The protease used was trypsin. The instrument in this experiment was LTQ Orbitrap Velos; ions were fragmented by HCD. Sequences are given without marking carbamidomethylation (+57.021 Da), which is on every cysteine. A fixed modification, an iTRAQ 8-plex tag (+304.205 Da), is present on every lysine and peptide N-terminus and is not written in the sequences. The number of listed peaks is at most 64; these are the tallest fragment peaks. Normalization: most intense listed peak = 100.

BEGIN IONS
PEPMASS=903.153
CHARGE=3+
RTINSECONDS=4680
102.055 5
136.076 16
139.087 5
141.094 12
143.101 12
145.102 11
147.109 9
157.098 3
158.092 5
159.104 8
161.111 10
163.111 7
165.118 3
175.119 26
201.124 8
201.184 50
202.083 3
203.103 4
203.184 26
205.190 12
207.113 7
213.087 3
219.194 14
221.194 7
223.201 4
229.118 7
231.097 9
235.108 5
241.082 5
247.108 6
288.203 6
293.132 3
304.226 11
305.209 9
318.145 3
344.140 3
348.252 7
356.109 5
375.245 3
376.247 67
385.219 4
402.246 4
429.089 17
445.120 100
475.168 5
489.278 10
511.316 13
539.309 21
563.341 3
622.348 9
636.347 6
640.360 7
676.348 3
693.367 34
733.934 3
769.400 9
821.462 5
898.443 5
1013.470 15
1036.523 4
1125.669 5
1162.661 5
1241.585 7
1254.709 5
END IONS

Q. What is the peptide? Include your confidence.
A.
1. AYTEEDLDLVEKGFSNLR - confident

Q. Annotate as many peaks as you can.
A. y1 +R at 175.12 | y2 +L at 288.20 | y3 +N at 402.25 | y4 +S at 489.28 | y5 +F at 636.35 | y6 +G at 693.37 | y7 +K at 1125.67 | y7^2+ at 563.34 | y8 +E at 1254.71 | y10^2+ +LV at 733.93 | b1 +A at 376.25 | b2 +Y at 539.31 | b3 +T at 640.36 | b4 +E at 769.40 | b5 +E at 898.44 | b6 +D at 1013.47 | b8 +LD at 1241.59 | y1-17 at 158.09 | y3-17 at 385.22 | y6-17 at 676.35 | b3-18 at 622.35 | a1 at 348.25 | a2 at 511.32 | DL-28 internal at 201.12 | SN internal at 202.08 | TE-28 internal at 203.10 | FS-28 internal at 207.11 | TE-18 internal at 213.09 | DL internal at 229.12 | TE internal at 231.10 | FS internal at 235.11 | DLD internal at 344.14 | TEED internal at 475.17 | E immonium at 102.06 | Y immonium at 136.08 | tag ion at 305.21

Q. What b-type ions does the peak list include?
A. b1, b2, b3, b4, b5, b6 and b8.

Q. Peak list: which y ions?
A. y1, y2, y3, y4, y5, y6, y7, y8 and y10.

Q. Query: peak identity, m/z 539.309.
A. Identity of m/z 539.309: b2 - the first 2 residues (AY), charge 1+.